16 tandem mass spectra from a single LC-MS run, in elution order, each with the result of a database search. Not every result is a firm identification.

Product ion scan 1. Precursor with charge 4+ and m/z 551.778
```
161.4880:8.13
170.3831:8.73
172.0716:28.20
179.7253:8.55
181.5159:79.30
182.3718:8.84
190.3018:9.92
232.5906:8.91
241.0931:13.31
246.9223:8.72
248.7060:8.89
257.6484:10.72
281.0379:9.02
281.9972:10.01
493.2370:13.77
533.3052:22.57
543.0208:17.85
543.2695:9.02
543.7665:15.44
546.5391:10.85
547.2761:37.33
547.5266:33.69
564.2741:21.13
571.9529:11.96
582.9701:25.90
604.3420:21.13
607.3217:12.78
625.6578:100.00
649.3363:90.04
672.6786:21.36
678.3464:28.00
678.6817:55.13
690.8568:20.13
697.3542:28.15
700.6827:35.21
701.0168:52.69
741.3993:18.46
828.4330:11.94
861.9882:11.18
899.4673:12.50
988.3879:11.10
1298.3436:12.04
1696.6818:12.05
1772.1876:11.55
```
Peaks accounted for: 172.07: b2, 241.09: b3-H2O, 533.31: y5, 547.28: precursor-H2O⁴⁺, 547.53: precursor-NH3⁴⁺, 582.97: y17³⁺, 604.34: y6, 625.66: y19³⁺, 649.34: y20³⁺, 678.35: y21³⁺, 678.68: y21³⁺ iso1, 697.35: y22³⁺, 741.40: y7, 828.43: y8, 899.47: y9
Best candidate: NGSAGANRPPPSAQASHASLASR
Match confidence: 90%
Modified residues: none
Theoretical neutral mass: 2203.0842 Da
Species: Chlamydomonas reinhardtii
Neutral mass: 2203.083 Da

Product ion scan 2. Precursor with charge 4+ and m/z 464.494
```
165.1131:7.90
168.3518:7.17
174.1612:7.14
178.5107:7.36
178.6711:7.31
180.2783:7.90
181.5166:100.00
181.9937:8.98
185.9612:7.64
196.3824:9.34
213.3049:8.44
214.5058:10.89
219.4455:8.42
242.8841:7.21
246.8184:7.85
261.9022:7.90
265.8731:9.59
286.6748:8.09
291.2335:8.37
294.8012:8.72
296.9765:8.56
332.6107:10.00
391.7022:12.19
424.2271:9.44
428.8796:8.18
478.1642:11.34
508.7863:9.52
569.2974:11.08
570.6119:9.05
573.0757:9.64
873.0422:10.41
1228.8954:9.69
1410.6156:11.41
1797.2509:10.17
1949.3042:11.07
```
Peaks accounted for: no assignments
Best candidate: unidentified
Neutral mass: 1853.947 Da

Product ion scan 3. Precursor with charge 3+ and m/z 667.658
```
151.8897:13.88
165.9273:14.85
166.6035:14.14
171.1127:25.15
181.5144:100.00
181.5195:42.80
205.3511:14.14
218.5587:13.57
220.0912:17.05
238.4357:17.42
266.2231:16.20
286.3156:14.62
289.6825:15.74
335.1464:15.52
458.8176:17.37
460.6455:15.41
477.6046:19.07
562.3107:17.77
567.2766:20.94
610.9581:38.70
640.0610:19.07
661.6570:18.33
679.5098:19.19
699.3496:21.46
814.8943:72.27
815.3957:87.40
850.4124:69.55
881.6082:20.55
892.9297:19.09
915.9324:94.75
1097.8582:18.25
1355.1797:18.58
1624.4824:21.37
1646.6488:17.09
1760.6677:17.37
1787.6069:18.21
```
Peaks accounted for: 171.11: b2, 567.28: y16³⁺, 610.96: y17³⁺, 661.66: precursor-H2O³⁺, 699.35: y12²⁺, 814.89: y15²⁺, 815.40: y15²⁺ iso1, 850.41: y16²⁺, 915.93: y17²⁺
Best candidate: AVMAGSSHRDEVEAMAIAR
Match confidence: 60%
Neutral mass: 1999.952 Da

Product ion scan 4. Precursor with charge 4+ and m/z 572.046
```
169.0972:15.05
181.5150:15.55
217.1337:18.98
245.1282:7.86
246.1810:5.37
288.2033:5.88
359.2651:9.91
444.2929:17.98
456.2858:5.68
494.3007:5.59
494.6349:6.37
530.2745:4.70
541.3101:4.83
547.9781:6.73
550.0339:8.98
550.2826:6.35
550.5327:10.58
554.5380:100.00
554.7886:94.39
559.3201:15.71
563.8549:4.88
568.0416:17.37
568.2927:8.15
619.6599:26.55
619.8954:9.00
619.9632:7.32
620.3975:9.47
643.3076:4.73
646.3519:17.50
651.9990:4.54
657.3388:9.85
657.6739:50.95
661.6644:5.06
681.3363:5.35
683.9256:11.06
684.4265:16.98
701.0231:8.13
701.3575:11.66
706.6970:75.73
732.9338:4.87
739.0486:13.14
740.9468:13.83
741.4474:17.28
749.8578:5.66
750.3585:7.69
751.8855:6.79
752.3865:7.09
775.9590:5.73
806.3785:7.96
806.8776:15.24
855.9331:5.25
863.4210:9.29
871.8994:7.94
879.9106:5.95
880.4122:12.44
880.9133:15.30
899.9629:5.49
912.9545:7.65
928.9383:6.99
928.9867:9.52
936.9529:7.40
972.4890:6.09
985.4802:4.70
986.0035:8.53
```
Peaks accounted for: no assignments
Best candidate: no reliable match
Neutral mass: 2284.155 Da

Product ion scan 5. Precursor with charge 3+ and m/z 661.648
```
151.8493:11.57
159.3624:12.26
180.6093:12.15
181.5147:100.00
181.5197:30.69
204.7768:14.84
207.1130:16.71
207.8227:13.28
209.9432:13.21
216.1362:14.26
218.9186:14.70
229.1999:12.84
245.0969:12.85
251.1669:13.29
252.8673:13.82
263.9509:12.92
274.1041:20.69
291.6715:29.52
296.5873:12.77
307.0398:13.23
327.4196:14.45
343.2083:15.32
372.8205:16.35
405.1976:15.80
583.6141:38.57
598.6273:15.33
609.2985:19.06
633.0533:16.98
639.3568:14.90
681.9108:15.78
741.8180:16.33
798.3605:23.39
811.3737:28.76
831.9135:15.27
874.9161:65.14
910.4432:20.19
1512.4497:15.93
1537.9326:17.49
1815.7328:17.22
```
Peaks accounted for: 207.11: a2, 583.61: y16³⁺, 609.30: y5, 811.37: y7, 874.92: y16²⁺, 910.44: y8
Best candidate: FSPSGPNEKEVAMGDYVR
Match confidence: 60%
Neutral mass: 1981.922 Da

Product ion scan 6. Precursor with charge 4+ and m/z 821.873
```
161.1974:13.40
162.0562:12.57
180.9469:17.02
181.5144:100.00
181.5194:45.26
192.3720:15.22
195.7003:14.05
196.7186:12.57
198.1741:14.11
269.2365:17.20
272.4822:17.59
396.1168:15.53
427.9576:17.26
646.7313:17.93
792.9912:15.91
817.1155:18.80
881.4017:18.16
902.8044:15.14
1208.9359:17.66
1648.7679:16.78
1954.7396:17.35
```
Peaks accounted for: no assignments
Best candidate: no reliable match
Neutral mass: 3283.463 Da

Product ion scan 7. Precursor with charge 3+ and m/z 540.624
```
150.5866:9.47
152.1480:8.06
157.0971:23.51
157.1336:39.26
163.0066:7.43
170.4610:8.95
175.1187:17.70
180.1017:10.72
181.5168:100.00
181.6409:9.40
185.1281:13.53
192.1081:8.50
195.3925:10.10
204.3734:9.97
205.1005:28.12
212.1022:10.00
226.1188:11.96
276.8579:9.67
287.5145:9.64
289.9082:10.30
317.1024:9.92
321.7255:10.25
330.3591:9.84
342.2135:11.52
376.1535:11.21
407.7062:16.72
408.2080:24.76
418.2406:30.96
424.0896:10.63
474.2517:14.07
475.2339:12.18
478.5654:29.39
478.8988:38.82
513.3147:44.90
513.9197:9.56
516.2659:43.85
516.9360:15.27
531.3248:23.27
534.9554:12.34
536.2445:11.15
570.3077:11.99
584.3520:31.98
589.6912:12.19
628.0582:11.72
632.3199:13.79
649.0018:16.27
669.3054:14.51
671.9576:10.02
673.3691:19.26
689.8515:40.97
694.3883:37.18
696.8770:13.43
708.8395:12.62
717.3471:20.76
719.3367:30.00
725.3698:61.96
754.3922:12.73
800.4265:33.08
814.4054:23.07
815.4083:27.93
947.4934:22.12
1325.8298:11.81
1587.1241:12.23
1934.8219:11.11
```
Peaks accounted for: no assignments
Best candidate: unknown
Neutral mass: 1618.850 Da

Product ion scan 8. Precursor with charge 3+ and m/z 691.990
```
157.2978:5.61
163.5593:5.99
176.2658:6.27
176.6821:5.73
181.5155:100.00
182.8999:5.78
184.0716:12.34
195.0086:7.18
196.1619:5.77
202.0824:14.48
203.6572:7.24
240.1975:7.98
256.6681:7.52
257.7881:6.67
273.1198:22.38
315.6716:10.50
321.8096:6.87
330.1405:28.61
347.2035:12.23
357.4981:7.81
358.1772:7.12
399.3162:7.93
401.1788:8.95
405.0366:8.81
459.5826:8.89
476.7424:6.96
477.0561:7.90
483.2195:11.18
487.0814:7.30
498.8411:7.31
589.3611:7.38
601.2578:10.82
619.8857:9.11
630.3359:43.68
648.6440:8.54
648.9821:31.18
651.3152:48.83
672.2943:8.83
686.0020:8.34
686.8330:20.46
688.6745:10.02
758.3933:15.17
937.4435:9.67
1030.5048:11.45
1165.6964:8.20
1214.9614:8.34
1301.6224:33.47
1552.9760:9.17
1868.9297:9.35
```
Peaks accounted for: no assignments
Best candidate: none found
Neutral mass: 2072.948 Da

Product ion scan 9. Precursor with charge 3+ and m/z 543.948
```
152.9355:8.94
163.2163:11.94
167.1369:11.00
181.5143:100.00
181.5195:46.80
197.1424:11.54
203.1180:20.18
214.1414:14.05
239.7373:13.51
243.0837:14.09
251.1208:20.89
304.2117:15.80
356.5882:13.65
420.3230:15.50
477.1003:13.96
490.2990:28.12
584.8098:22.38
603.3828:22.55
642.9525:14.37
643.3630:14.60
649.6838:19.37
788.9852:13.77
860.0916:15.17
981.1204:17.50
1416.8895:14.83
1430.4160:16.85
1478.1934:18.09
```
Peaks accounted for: no assignments
Best candidate: no reliable match
Neutral mass: 1628.822 Da

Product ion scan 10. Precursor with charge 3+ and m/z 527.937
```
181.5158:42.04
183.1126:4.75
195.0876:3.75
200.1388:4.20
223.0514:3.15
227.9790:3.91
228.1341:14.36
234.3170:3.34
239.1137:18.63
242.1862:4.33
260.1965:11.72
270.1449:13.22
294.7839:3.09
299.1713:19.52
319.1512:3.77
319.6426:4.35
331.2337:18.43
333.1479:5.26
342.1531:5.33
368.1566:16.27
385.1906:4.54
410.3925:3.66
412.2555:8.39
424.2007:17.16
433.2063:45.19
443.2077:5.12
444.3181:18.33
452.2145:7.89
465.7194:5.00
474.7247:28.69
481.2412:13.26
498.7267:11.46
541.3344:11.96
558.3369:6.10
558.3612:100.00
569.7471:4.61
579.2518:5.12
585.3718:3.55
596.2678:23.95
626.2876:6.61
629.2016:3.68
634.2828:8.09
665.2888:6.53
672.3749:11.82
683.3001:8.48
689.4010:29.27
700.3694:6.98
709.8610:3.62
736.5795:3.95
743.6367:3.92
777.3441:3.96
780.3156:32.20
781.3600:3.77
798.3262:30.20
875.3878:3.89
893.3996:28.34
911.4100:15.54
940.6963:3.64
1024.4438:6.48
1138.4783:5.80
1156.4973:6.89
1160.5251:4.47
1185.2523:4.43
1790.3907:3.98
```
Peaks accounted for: no assignments
Best candidate: no confident match
Neutral mass: 1580.789 Da

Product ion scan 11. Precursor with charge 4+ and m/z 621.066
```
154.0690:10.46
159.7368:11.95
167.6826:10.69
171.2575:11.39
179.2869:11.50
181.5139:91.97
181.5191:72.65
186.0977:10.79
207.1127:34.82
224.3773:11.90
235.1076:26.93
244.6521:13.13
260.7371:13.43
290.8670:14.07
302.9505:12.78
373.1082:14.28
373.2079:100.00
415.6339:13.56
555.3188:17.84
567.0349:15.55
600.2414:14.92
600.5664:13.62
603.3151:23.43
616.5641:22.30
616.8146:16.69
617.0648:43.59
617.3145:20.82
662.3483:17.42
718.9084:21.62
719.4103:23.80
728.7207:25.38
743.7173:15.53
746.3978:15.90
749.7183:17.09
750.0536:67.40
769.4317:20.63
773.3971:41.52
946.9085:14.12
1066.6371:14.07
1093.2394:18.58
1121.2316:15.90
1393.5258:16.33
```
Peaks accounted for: 207.11: a2, 235.11: b2, 555.32: y9²⁺, 616.56: precursor-H2O⁴⁺, 616.81: precursor-NH3⁴⁺, 617.06: precursor-NH3⁴⁺ iso1, 617.31: precursor-NH3⁴⁺ iso2, 718.91: y12²⁺, 719.41: y12²⁺ iso1, 749.72: y18³⁺, 769.43: y13²⁺, 773.40: y19³⁺
Best candidate: YAYRDQM[Oxidation]TDVIIQHLITEQK
Match confidence: 35%
Neutral mass: 2480.235 Da

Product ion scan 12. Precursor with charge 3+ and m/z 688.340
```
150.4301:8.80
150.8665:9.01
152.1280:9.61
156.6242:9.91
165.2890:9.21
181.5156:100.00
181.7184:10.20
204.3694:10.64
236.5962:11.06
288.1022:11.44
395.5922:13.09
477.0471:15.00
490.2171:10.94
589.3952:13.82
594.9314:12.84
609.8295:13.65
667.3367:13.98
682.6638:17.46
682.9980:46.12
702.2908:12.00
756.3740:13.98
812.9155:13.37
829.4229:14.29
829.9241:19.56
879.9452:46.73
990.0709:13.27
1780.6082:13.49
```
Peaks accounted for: no assignments
Best candidate: not identified
Neutral mass: 2061.998 Da

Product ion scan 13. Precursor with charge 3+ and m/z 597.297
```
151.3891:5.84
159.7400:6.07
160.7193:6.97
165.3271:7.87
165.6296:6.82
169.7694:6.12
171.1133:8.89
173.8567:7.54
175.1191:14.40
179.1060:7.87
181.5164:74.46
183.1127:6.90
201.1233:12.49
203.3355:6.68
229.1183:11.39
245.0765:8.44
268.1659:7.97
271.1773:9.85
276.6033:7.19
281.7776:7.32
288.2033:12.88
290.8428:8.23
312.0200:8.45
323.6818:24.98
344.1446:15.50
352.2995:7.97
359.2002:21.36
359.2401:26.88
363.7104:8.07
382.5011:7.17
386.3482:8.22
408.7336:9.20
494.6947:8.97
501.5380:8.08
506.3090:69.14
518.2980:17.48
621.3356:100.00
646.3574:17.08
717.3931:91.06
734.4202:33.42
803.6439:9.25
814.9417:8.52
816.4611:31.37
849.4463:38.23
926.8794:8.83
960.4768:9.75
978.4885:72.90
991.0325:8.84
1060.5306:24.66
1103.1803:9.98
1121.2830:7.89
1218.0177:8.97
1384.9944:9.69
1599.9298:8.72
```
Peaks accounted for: 175.12: y1, 271.18: y2-NH3, 288.20: y2, 359.20: b5²⁺, 408.73: b6²⁺, 717.39: b5, 816.46: b6, 1060.53: b8-H2O
Best candidate: RREQFVDM[Oxidation]SAEHLR
Match confidence: 40%
Neutral mass: 1788.869 Da

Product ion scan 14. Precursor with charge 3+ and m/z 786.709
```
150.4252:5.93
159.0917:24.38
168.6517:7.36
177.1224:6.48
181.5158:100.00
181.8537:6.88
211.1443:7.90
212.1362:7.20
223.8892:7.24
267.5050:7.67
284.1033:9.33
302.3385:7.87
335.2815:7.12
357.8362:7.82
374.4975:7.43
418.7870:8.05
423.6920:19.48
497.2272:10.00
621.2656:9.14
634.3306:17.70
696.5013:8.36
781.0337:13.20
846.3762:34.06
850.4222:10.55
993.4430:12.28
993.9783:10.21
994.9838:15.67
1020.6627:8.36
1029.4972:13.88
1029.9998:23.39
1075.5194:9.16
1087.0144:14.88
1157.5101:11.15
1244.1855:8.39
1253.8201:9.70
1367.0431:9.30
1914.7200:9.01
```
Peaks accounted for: 159.09: immonium W, 423.69: y7²⁺, 497.23: y8²⁺, 621.27: y5, 781.03: precursor-NH3³⁺, 846.38: y7, 993.44: y8, 993.98: y16²⁺
Best candidate: KNETVPLFSWYFPQGEEMR
Match confidence: 60%
Neutral mass: 2357.105 Da

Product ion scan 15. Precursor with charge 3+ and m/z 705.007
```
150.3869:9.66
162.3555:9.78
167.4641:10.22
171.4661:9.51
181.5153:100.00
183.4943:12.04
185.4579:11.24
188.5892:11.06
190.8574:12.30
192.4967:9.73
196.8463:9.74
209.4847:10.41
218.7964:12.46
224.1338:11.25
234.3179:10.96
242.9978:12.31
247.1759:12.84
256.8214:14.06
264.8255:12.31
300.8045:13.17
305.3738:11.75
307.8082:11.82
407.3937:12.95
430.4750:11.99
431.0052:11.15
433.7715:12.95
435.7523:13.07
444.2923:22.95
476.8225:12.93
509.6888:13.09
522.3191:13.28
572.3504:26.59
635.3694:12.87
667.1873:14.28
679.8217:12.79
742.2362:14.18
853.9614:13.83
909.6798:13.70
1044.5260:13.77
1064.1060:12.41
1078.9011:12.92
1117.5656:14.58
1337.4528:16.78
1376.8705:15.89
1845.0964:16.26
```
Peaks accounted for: 444.29: y4, 572.35: y5, 1044.53: y9
Best candidate: YDIGGLDYTADDLEQGVLR
Match confidence: 60%
Neutral mass: 2111.999 Da

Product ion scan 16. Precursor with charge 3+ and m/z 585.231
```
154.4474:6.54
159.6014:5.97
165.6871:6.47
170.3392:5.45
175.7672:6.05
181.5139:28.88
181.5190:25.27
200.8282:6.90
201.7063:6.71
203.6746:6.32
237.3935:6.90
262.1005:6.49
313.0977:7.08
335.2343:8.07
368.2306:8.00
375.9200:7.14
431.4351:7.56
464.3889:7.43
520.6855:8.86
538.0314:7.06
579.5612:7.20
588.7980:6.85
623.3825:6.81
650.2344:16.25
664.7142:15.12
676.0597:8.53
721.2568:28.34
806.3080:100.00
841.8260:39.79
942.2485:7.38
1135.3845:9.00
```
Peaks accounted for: no assignments
Best candidate: none found
Neutral mass: 1752.671 Da

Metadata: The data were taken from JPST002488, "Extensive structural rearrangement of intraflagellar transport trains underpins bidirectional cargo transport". The sample was obtained from Chlamydomonas reinhardtii. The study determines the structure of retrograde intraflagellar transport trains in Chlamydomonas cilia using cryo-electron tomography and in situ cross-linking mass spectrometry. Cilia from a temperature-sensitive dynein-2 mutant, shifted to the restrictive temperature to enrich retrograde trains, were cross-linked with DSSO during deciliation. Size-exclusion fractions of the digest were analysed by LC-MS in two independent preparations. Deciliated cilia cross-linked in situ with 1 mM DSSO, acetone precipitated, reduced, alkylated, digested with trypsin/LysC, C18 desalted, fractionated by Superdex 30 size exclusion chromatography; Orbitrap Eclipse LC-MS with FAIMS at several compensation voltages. Recorded for this sample: strain: CC-4422 (dhc1b-3, mt+); genotype: dhc1b-3 temperature-sensitive dynein-2 heavy chain mutant; material: cilia; treatment: 34 °C for 10 hours, in situ DSSO cross-linking; medium: Tris-acetate-phosphate (TAP); extract: DSSO cross-linked peptides, size exclusion chromatography fraction; fraction: SEC C4. Cleavage enzyme: trypsin. The mass spectrometer used for acquisition was Orbitrap Eclipse.